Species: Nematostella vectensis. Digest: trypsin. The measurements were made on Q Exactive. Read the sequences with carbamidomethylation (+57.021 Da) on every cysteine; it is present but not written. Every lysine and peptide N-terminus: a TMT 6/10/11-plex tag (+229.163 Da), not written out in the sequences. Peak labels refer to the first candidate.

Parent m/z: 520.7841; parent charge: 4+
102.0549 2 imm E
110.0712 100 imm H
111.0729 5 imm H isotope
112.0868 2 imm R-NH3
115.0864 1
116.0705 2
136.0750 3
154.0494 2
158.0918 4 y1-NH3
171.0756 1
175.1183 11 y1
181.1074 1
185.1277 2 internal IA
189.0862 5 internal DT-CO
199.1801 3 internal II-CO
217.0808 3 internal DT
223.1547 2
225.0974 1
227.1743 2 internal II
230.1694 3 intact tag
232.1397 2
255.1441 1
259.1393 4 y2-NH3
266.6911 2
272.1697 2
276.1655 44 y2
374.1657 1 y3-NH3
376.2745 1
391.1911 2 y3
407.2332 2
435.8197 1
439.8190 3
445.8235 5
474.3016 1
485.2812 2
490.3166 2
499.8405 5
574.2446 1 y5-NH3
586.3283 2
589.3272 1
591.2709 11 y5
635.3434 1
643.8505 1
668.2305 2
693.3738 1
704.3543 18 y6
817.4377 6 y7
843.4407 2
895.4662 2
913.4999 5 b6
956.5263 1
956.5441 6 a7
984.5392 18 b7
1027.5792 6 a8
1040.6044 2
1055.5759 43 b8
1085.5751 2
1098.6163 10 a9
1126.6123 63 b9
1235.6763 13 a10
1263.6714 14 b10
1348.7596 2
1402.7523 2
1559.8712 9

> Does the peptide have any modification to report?
No modification to report.

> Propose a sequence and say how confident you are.
RNELNGAAAHIIAEDTR (prob. 99%)

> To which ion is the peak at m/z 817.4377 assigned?
m/z 817.4377 is y7: the last 7 residues (IIAEDTR), charge 1+.

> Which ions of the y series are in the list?
y1, y2, y3, y5, y6 and y7.